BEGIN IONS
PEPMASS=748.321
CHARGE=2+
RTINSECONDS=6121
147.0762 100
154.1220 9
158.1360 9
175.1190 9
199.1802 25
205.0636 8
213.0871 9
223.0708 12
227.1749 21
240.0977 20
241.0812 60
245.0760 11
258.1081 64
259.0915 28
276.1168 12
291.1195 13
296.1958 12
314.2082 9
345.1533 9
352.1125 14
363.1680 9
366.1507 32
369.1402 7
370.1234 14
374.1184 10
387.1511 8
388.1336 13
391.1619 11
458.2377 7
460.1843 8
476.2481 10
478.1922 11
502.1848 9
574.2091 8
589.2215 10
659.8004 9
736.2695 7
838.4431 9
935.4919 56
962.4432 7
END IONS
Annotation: 147.0762 -> y1 +Q; 276.1168 -> y2 +E; 227.1749 -> b2 +IL; 314.2082 -> b3 +S; 962.4432 -> b9; 258.1081 -> y2-H2O; 259.0915 -> y2-NH3; 387.1511 -> y3-H2O; 388.1336 -> y3-NH3; 296.1958 -> b3-H2O; 199.1802 -> a2; 245.0760 -> int. DE; 363.1680 -> int. SFGA; 374.1184 -> int. DEE; 391.1619 -> int. FGAD
Top candidate: ILSFGADEEEEEQ
Conf.: good
Mods: none; Chemical formula: C63H94N14O28; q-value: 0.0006; Protein: Uncharacterized protein (CHLRE_02g096601v5, A0A2K3E1Z8); Neutral mass: 1494.627 Da; Order not fixed by the main ion series: F4-E9

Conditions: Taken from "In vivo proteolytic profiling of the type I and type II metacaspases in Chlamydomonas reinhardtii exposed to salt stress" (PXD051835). Sample species: Chlamydomonas reinhardtii. Sample conditions: material: cells; extract: N-terminal peptides enriched by strong cation exchange; mix: wild type (light label) and metacaspase mutant (heavy label). Digestion of the proteins employed trypsin. Data were collected with HCD fragmentation on Q Exactive HF.